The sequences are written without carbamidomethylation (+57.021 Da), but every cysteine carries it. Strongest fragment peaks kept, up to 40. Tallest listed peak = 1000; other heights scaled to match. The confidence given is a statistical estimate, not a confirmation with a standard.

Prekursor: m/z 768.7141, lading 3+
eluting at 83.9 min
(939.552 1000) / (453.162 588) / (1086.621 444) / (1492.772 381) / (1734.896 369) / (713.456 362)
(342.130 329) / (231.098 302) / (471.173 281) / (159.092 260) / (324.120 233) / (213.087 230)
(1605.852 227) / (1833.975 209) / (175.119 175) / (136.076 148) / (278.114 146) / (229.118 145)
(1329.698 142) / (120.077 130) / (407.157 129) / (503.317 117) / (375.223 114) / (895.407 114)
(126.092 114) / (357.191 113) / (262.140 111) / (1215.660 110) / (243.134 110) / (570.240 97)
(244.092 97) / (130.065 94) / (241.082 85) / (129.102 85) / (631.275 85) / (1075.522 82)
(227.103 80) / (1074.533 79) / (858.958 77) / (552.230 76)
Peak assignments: 262.140 [y2], 375.223 [y3], 503.317 [y4], 713.456 [y6], 939.552 [y8], 1086.621 [y9], 1215.660 [y10], 1329.698 [y11], 1492.772 [y12], 1605.852 [y13], 1734.896 [y14], 1833.975 [y15], 241.082 [b2], 342.130 [b3], 471.173 [b4], 570.240 [b5], 129.102 [y1-18], 324.120 [b3-18], 453.162 [b4-18], 552.230 [b5-18], 213.087 [a2], 227.103 [internal PE], 229.118 [internal EV], 231.098 [internal ET], 243.134 [internal EL], 244.092 [internal NE], 278.114 [internal YN], 407.157 [internal YNE], 136.076 [immonium Y]
Top candidate: [Gln->pyro-Glu]-QETEVELYNEFPEPIKLDK (high)
Monoisotopic mass: 2303.1209 Da; Bonds covered: 14 of 18; Source protein: Ras-related protein Rab-7a (RAB7A, P51149); Organism: Homo sapiens; Residues whose order the peaks leave open: Q1-E2, P12-E13, P14-I15, D18-K19

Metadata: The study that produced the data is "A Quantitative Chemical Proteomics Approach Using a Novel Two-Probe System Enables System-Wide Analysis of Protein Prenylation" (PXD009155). The study covers Homo sapiens and Mus musculus. Protease used: trypsin. The instrument was Q Exactive.